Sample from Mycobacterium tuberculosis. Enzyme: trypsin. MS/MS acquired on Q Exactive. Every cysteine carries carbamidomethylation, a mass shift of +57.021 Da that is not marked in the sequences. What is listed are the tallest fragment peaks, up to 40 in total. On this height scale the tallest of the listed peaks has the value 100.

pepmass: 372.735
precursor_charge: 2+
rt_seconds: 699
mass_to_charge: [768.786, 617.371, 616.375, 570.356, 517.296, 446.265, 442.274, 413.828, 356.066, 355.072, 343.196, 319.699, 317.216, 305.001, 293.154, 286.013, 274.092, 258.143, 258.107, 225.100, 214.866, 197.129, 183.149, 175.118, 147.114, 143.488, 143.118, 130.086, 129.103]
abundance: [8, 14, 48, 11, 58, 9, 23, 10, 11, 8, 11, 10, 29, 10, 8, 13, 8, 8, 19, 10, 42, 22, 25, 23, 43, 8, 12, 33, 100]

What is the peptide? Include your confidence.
{"KVAEGLK": "99%"}

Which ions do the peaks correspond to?
mz,ion
129.103,y1-H2O
130.086,y1-NH3
147.114,y1
317.216,y3
446.265,y4
517.296,y5
616.375,y6

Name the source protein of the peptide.
Lipoprotein LprC (lprC, A0A2I7W618), residues 110 to 116.

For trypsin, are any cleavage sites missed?
The enzyme failed to cut after K1, giving a count of 1.